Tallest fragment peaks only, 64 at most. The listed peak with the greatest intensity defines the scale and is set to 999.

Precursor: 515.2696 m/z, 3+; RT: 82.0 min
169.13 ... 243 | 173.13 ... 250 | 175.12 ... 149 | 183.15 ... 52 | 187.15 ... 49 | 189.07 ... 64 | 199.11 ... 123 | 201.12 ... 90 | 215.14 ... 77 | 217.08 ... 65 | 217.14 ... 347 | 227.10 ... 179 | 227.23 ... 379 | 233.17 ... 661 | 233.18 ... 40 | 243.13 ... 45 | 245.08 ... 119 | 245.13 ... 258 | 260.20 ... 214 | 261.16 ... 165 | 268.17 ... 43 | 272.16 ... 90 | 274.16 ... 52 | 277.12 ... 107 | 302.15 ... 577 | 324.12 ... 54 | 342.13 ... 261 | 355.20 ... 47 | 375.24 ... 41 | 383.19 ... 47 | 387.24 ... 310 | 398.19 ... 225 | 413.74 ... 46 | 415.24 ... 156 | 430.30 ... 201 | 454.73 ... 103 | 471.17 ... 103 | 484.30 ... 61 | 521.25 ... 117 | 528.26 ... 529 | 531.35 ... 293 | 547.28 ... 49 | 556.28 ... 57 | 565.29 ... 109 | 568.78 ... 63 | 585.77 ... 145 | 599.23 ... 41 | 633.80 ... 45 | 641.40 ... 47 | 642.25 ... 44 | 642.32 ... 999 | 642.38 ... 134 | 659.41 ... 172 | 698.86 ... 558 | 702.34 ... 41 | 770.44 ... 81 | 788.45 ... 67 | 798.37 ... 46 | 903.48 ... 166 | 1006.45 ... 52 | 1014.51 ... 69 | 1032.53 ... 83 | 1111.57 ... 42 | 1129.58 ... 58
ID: IMGIPEDEQTGLLK
Match probability: 90%
Calculated mass: 1542.7963 Da; Cleavages seen: 11 of 13; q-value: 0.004; Source protein: Myosin-9a isoform X1 (myh9a, A0A8M2BD16); Position in protein: 333-346; Species: Danio rerio; Precursor neutral mass: 1542.787 Da
Fragment assignments:
187.15 y3^2
217.14 a2
245.13 b2
260.20 y2
268.17 internal GIP
272.16 internal TGL
274.16 a3
302.15 b3
324.12 internal PED-18
342.13 internal PED
387.24 a4
415.24 b4
430.30 y4
471.17 internal PEDE
531.35 y5
556.28 y10-18^2
565.29 y10^2
599.23 internal PEDEQ
641.40 y6-18
642.38 y6-17
659.41 y6
770.44 y7-18
788.45 y7
903.48 y8
1014.51 y9-18
1032.53 y9
1111.57 y10-18
1129.58 y10

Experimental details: The sample derives from Danio rerio. Protease for the digest: trypsin. The peptide ions were fragmented by HCD.